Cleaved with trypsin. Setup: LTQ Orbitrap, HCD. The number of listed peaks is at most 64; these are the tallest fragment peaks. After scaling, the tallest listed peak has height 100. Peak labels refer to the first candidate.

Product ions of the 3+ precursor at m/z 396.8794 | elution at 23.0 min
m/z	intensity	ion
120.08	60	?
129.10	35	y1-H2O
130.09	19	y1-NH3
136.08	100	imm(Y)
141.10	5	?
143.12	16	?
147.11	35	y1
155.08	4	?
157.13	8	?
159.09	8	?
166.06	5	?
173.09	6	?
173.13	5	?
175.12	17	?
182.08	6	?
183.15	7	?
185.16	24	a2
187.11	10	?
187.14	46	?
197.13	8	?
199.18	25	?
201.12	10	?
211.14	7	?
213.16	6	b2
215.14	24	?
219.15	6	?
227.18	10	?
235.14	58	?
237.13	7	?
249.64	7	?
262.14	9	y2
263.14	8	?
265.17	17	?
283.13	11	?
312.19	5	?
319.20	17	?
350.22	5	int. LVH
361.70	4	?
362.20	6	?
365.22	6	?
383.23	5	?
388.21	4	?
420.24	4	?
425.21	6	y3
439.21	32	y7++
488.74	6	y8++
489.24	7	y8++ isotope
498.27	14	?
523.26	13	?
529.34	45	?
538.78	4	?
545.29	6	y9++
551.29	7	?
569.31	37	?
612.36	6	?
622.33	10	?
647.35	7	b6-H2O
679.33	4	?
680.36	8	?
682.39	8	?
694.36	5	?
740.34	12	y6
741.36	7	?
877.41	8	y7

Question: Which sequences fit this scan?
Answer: VLVHESVYDK
Posterior probability: 0.99
Next best: none

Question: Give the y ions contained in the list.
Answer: y1, y2, y3, y6, y7, y8 and y9.

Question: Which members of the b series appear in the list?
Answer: b2.